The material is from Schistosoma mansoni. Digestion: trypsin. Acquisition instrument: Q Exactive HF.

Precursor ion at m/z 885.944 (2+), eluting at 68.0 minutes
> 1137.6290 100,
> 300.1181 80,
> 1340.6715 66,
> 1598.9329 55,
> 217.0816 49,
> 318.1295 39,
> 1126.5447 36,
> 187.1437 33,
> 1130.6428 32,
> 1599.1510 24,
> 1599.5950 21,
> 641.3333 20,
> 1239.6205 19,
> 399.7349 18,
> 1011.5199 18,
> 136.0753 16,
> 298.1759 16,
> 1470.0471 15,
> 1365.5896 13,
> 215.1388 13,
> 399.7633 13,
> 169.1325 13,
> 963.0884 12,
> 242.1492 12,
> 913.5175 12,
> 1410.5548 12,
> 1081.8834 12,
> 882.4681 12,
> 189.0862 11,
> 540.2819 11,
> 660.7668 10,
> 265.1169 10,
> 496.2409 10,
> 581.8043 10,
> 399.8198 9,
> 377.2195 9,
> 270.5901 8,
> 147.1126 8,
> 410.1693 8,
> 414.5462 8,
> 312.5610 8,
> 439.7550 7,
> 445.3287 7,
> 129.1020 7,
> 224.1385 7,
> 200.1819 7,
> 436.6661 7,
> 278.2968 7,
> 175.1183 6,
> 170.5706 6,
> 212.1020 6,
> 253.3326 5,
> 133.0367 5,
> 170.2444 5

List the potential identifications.
SETITIDELQTYMVK
Confidence: near certain, 99%
Alternative assignments: none found

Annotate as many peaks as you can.
300.1181: b3-H2O; 1340.6715: y11; 217.0816: b2; 318.1295: b3; 1126.5447: y9; 641.3333: y5; 1239.6205: y10; 1011.5199: y8; 136.0753: Y immonium; 882.4681: y7; 189.0862: a2; 540.2819: y4; 377.2195: y3; 147.1126: y1; 129.1020: y1-H2O